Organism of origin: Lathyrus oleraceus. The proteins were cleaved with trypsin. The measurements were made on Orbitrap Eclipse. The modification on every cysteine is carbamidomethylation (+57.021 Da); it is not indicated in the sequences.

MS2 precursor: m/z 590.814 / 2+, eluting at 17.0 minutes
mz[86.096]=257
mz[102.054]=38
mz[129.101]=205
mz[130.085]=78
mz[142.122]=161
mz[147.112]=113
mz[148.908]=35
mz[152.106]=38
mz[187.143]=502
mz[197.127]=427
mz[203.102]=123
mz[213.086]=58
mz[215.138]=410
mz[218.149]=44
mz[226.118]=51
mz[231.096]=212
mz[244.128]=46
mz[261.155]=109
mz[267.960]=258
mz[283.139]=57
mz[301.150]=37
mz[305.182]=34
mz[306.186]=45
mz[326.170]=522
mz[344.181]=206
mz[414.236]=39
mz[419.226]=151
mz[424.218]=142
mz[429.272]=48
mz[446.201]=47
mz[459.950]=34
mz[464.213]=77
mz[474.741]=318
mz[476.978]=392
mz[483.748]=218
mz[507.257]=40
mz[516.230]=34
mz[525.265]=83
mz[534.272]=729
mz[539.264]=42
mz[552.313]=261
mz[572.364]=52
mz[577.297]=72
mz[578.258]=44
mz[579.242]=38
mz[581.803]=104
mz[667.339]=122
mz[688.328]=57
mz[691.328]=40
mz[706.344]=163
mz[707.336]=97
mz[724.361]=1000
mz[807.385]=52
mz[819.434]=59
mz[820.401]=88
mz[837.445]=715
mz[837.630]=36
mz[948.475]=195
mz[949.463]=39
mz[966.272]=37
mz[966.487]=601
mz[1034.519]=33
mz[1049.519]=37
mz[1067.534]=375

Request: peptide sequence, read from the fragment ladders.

Taking the precursor at m/z 590.814 with its charge of 2+, we get a neutral mass of 1179.613 Da.

y ions, from the C-terminus, starting at water plus a proton (19.018):
y1 147.112: +128.094 = K
y2 261.155: +114.043 = N
y3 424.218: +163.063 = Y
y4 552.313: +128.095 = K
y5 667.339: +115.026 = D
y6 724.361: +57.022 = G
y7 837.445: +113.084 = L/I
y8 966.487: +129.042 = E
y9 1067.534: +101.047 = T
Subtracting the last y ion from MH+: 113.09 = L/I

b-ion series, N-terminus onward, starting at 1.007 (a proton):
b2 215.138: +214.131 = a mass that would fit L/I + T
b3 344.181: +129.043 = E
b? 1034.519: +690.338 = a gap of unknown composition
Beyond the last b ion, up to the whole peptide (MH+, less water): 128.09 = K

Assigned peptide ITEIGDKYNK, theoretical mass 1179.614 Da. Telling L from I takes more than these masses.

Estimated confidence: confident
Peak labels:
86.096,imm. L/I
102.054,imm. E
129.101,y1-H2O
130.085,y1-NH3
147.112,y1
187.143,a2
197.127,b2-H2O
203.102,internal TE-CO
213.086,internal TE-H2O
215.138,b2
231.096,internal TE
244.128,y2-NH3
261.155,y2
301.150,internal GDK
326.170,b3-H2O
344.181,b3
414.236,internal IGDK
419.226,y7^2
424.218,y3
464.213,internal GDKY
474.741,y8-H2O^2
483.748,y8^2
525.265,y9-H2O^2
534.272,y9^2
552.313,y4
581.803,precursor-H2O^2
667.339,y5
706.344,y6-H2O
707.336,y6-NH3
724.361,y6
819.434,y7-H2O
837.445,y7
948.475,y8-H2O
949.463,y8-NH3
966.487,y8
1034.519,b9
1049.519,y9-H2O
1067.534,y9